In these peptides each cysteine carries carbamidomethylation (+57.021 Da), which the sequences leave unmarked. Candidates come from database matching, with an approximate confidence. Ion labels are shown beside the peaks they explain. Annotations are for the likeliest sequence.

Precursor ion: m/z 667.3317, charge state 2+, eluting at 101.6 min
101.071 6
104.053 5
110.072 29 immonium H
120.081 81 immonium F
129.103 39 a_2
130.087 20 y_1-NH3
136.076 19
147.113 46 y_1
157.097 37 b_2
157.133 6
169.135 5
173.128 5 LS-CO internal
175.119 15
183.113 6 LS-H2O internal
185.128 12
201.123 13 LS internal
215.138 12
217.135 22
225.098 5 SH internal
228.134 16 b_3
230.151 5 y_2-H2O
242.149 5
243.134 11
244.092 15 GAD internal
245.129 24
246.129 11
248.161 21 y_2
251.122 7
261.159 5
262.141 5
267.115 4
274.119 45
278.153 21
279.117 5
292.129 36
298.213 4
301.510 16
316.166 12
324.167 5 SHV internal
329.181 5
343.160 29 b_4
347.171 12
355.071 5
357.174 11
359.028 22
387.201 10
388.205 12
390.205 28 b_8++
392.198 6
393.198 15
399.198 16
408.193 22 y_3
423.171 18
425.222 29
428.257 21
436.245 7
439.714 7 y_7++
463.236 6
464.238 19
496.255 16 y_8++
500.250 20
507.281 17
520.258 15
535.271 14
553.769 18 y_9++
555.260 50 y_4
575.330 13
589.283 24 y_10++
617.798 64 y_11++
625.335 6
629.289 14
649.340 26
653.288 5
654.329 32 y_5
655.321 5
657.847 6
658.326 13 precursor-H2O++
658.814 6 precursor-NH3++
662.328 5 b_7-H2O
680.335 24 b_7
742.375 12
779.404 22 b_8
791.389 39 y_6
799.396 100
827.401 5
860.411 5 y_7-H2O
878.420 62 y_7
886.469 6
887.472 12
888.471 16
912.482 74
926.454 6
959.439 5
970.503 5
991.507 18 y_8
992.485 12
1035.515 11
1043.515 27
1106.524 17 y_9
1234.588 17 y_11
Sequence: VGADLSHVFCTK, firm
Elemental formula: C58H92N16O18S | Theoretical neutral mass: 1332.6496 Da | Error: -0.6 ppm | Explained intensity: 47% | Precursor neutral mass: 1332.649 Da | Residues whose order the peaks leave open: none
Likely co-fragmented peptide: GSFMLGLETHDK (2+), giving y_2 262.141, b_3 292.129, y_3 399.198, b_4 423.171, y_4 500.250, y_5 629.289, y_6 742.375, y_7 799.396, y_8 912.482, y_9 1043.515

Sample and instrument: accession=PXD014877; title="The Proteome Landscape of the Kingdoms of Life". Recorded for this sample: organism: Gallus gallus; fraction: high-pH fraction 7. Digestion was done with trypsin. Instrument: Q Exactive, HCD.